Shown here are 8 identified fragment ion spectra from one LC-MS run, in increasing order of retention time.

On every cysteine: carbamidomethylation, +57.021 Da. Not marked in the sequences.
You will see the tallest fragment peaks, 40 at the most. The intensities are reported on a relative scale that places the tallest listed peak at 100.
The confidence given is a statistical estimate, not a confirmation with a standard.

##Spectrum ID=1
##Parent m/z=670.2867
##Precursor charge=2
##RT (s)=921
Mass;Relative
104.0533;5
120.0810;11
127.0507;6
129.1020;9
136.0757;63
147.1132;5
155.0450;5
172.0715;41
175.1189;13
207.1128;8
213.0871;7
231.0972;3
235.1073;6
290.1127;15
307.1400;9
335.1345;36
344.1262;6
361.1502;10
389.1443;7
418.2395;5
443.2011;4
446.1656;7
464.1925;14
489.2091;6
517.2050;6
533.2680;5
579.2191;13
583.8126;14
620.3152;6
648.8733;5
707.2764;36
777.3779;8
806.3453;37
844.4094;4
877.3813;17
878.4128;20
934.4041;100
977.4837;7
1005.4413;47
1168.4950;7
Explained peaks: 175.1189 y1 +R; 464.1925 y3 +CE; 579.2191 y4 +D; 707.2764 y5 +Q; 806.3453 y6 +V; 877.3813 y7 +A; 934.4041 y8 +G; 1005.4413 y9 +A; 1168.4950 y10 +Y; 172.0715 b2 +GN; 335.1345 b3 +Y; 155.0450 b2-NH3; 389.1443 b4-NH3; 446.1656 b5-NH3; 517.2050 b6-NH3; 307.1400 a3; 207.1128 int YA-CO; 235.1073 int YA; 136.0757 imm(Y)
Best hit: GNYAGAVQDCER, 0.99
Elemental formula: C53H82N18O21S; From protein: Small glutamine-rich tetratricopeptide repeat-containing protein alpha (SGTA, O43765); Neutral mass: 1338.559 Da

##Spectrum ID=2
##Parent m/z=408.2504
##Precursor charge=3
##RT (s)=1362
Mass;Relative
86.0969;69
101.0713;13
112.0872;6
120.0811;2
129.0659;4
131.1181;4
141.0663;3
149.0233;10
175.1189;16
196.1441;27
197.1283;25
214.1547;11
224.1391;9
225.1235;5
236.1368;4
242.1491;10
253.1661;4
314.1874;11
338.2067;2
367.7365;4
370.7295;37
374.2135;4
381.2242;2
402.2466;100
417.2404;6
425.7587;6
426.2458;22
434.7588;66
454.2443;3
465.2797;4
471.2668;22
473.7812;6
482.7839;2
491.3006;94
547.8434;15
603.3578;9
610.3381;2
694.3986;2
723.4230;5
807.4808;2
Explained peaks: 175.1189 y1 +R; 374.2135 y3 +AQ; 471.2668 y4 +P; 236.1368 y4 2+; 314.1874 y5 2+ +R; 370.7295 y6 2+ +L; 434.7588 y7 2+ +Q; 491.3006 y8 2+ +L; 547.8434 y9 2+ +L; 242.1491 b2 +QL; 454.2443 y4-NH3; 610.3381 y5-NH3; 723.4230 y6-NH3; 426.2458 y7-NH3 2+; 482.7839 y8-NH3 2+; 224.1391 b2-H2O; 225.1235 b2-NH3; 338.2067 b3-NH3; 465.2797 b4-H2O; 367.7365 b6-H2O 2+; 101.0713 a1; 214.1547 a2; 402.2466 p-H2O 3+; 86.0969 imm(L/I); 112.0872 imm(R-NH3)
Best hit: QLLQLRPAQR, 0.99
Elemental formula: C53H95N19O14; From protein: N-alpha-acetyltransferase 15, NatA auxiliary subunit (NAA15, Q9BXJ9); Neutral mass: 1221.729 Da

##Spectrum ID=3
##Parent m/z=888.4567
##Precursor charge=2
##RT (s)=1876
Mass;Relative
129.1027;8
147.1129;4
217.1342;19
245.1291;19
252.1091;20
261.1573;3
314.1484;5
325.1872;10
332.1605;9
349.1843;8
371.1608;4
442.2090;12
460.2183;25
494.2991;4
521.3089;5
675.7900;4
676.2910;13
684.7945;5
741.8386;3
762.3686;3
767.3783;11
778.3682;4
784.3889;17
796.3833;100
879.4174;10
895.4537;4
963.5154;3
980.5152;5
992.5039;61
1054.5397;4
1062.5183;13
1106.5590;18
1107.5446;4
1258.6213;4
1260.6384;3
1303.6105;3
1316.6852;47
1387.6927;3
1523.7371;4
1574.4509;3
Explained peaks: 147.1129 y1 +K; 796.3833 y8; 895.4537 y9 +V; 992.5039 y10 +P; 1106.5590 y11 +N; 1316.6852 y13 +PL; 245.1291 b2 +PF; 332.1605 b3 +S; 460.2183 b4 +Q; 980.5152 b9; 129.1027 y1-H2O; 778.3682 y8-H2O; 314.1484 b3-H2O; 442.2090 b4-H2O; 767.3783 b7-NH3; 217.1342 a2; 325.1872 int PLN; 521.3089 int PLNPV
Best hit: PFSQPLNPVPGSSSFSK, 0.90
Elemental formula: C81H122N20O25; From protein: Forkhead box protein P4 (FOXP4, Q8IVH2); Neutral mass: 1774.899 Da

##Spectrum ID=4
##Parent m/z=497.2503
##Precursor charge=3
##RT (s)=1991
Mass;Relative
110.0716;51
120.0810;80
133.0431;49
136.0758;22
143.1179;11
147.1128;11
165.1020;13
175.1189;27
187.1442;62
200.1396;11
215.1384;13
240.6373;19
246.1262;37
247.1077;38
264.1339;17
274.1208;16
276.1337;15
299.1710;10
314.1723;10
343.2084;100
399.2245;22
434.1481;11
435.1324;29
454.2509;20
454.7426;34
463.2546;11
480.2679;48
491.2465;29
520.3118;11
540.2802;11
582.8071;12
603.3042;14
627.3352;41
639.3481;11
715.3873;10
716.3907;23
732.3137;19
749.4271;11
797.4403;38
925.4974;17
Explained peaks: 175.1189 y1 +R; 343.2084 y3 +PA; 480.2679 y4 +H; 240.6373 y4 2+; 627.3352 y5 +F; 314.1723 y5 2+; 797.4403 y7 +GL; 399.2245 y7 2+; 925.4974 y8 +Q; 463.2546 y8 2+; 454.7426 y8-NH3 2+; 274.1208 b2-H2O; 434.1481 b3-H2O; 435.1324 b3-NH3; 732.3137 b6-H2O; 264.1339 a2; 491.2465 p-H2O 3+; 299.1710 int LQG; 110.0716 imm(H); 120.0810 imm(F); 133.0431 imm(C(cam)); 136.0758 imm(Y)
Best hit: QYCLQGLFHPAR, 0.99
Elemental formula: C67H100N20O17S; From protein: Splicing factor 3B subunit 1 (SF3B1, O75533); Neutral mass: 1488.729 Da

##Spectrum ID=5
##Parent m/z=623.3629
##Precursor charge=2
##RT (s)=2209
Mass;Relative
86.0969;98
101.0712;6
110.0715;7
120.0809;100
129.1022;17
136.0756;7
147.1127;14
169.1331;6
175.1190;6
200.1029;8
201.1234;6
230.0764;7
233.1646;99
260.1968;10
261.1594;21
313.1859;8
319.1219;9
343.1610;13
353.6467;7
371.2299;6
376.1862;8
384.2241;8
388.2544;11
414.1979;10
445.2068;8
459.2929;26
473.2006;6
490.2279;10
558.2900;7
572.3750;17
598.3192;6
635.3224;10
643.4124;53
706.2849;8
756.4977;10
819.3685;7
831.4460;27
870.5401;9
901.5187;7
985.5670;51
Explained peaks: 147.1127 y1 +K; 260.1968 y2 +I; 388.2544 y3 +Q; 459.2929 y4 +A; 572.3750 y5 +L; 643.4124 y6 +A; 756.4977 y7 +I; 870.5401 y8 +N; 985.5670 y9 +N(+0.98); 261.1594 b2 +FI; 376.1862 b3 +N(+0.98); 490.2279 b4 +N; 129.1022 y1-H2O; 371.2299 y3-NH3; 473.2006 b4-NH3; 233.1646 a2; 200.1029 int AQ; 230.0764 int N(+0.98)N; 313.1859 int LAQ; 343.1610 int IN(+0.98)N; 384.2241 int ALAQ; 414.1979 int N(+0.98)NIA; 86.0969 imm(L/I); 101.0712 imm(Q); 120.0809 imm(F)
Best hit: FIN(+0.98)NIALAQIK, 0.99
Elemental formula: C58H96N14O16; From protein: Leucine-rich PPR motif-containing protein, mitochondrial (LRPPRC, P42704); Neutral mass: 1244.711 Da

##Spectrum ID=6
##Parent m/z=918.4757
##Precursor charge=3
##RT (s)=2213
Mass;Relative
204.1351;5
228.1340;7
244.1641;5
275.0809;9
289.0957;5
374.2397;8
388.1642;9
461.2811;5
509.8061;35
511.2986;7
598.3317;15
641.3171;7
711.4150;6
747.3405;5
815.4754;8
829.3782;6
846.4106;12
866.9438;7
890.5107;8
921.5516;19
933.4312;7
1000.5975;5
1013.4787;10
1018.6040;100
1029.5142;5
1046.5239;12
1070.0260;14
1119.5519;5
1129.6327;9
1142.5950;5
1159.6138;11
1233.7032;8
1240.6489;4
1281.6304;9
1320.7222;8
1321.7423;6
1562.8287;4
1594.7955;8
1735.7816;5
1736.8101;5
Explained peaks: 204.1351 y2 +GK; 374.2397 y4 +GI; 511.2986 y5 +H; 598.3317 y6 +S; 711.4150 y7 +I; 921.5516 y9 +PL; 461.2811 y9 2+; 1018.6040 y10 +P; 509.8061 y10 2+; 1233.7032 y12 +SQ; 1320.7222 y13 +S; 1594.7955 y15 +NC; 747.3405 b6; 846.4106 b7 +V; 933.4312 b8 +S; 1046.5239 b9 +L; 1159.6138 b10 +I; 1000.5975 y10-H2O; 1129.6327 y11-NH3; 829.3782 b7-NH3; 1029.5142 b9-NH3; 1142.5950 b10-NH3; 1013.4787 b18-NH3 2+; 1070.0260 b19-NH3 2+; 228.1340 int IN; 275.0809 int NC; 388.1642 int INC
Best hit: NNKNEFVSLINCSSQPPLISHGIGK, 0.99
Elemental formula: C119H193N35O38S; From protein: Double-stranded RNA-binding protein Staufen homolog 1 (STAU1, O95793); Neutral mass: 2752.405 Da

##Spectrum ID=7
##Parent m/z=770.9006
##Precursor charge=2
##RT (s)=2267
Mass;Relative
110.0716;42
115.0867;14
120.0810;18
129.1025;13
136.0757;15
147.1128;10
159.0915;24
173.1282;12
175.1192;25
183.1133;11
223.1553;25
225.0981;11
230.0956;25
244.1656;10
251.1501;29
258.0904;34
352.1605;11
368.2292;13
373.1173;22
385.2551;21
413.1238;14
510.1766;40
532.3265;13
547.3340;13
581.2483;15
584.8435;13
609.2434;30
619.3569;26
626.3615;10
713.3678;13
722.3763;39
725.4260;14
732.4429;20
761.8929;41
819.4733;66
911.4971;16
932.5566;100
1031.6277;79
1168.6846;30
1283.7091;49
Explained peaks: 175.1192 y1 +R; 385.2551 y3 +PI; 532.3265 y4 +F; 619.3569 y5 +S; 732.4429 y6 +L; 819.4733 y7 +S; 932.5566 y8 +L; 1031.6277 y9 +V; 1168.6846 y10 +H; 584.8435 y10 2+; 1283.7091 y11 +N(+0.98); 722.3763 y12 2+ +C; 258.0904 b2 +PC; 373.1173 b3 +N(+0.98); 510.1766 b4 +H; 609.2434 b5 +V; 368.2292 y3-NH3; 713.3678 y12-H2O 2+; 230.0956 a2; 581.2483 a5; 761.8929 p-H2O 2+; 352.1605 int N(+0.98)HV; 413.1238 int CN(+0.98)H; 110.0716 imm(H); 120.0810 imm(F)
Best hit: PCN(+0.98)HVLSLSFPIR, 0.99
Elemental formula: C69H109N19O19S; Neutral mass: 1539.787 Da

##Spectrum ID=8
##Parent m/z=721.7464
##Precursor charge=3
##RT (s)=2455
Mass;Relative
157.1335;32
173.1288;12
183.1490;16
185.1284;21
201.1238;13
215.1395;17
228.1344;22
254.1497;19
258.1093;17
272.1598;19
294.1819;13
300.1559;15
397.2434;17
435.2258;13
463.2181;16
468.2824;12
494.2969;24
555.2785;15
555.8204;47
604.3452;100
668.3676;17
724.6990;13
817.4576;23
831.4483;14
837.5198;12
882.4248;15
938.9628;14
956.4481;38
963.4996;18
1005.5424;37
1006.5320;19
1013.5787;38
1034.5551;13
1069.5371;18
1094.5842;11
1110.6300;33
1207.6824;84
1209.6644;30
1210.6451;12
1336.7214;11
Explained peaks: 294.1819 y2 +FK; 817.4576 y7; 1013.5787 y9 +PV; 1110.6300 y10 +P; 555.8204 y10 2+; 1207.6824 y11 +P; 604.3452 y11 2+; 1336.7214 y12 +E; 185.1284 b2 +AL; 272.1598 b3 +S; 254.1497 b3-H2O; 468.2824 b5-H2O; 157.1335 a2; 173.1288 int LS-CO; 201.1238 int LS; 215.1395 int IT; 228.1344 int VQ; 258.1093 int QE
Best hit: ALSITLVQEPPPVSTVVHFK picked at isotope +1, 0.90
Elemental formula: C101H164N24O28; From protein: Tensin-3 (TNS3, Q68CZ2); Neutral mass: 2162.217 Da (M+1 peak)

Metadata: The origin of the sample is Homo sapiens. Conditions of this sample: run type: fraction series; strain: Hep3B; material: cells; health: hepatocellular carcinoma; method: Q Exactive, data-dependent LC-MS/MS; fraction: fraction 15. Fragmented by HCD.